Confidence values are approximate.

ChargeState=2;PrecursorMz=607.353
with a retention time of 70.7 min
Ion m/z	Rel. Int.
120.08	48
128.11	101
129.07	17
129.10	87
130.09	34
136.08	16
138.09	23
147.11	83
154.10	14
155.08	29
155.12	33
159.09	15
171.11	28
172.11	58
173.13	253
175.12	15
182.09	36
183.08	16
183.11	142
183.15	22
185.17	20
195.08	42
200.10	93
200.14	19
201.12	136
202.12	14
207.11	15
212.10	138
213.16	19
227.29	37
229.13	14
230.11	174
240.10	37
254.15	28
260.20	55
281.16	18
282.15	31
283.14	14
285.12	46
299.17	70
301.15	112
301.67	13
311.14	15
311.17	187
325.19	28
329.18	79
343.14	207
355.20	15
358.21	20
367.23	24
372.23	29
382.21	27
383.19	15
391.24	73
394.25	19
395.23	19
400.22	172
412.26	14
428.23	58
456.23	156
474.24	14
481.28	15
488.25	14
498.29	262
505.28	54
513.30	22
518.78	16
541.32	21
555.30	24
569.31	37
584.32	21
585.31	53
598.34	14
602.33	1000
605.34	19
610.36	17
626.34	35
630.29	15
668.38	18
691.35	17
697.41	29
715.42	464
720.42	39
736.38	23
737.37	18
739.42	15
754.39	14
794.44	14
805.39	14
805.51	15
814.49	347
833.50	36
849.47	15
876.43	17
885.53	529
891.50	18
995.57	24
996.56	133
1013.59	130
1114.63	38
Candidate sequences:
#1 VTQAVLPNMLK | high
Modifications: none
Chemical formula: C54H96N14O15S
Intensity explained: 76%
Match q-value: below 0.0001
Precursor neutral mass: 1212.691 Da
Residues the ladder does not order: none
What each peak is:
ion	m/z
y1	147.11
y2	260.20
y3	391.24
y4	505.28
y5	602.33
y5++	301.67
y6	715.42
y6++	358.21
y7	814.49
y8	885.53
y9	1013.59
y10	1114.63
b2	201.12
b3	329.18
b4	400.22
y1-H2O	129.10
y1-NH3	130.09
y4-NH3	488.25
y5-NH3	585.31
y9-NH3	996.56
b2-H2O	183.11
b3-H2O	311.17
b4-H2O	382.21
b4-NH3	383.19
b5-H2O	481.28
a2	173.13
a4	372.23
p-H2O++	598.34
int(AV)	171.11
int(QA-CO)	172.11
int(VL-CO)	185.17
int(QA)	200.10
int(TQ-CO)	202.12
int(PN)	212.10
int(VL)	213.16
int(TQ)	230.11
int(TQA-H2O)	283.14
int(QAV)	299.17
int(TQA)	301.15
int(LPN)	325.19
int(PNM)	343.14
int(QAVL)	412.26
int(LPNM)	456.23

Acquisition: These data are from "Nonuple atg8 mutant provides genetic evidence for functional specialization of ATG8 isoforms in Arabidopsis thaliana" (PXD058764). Taxon: Arabidopsis thaliana. Sample conditions: strain: Col-0; material: seedlings, 7-day-old; extract: streptavidin pull-down of biotinylated proteins, on-bead trypsin digest. Digestion enzyme: trypsin. Tandem mass spectra were obtained on Orbitrap Exploris 480 by means of HCD fragmentation.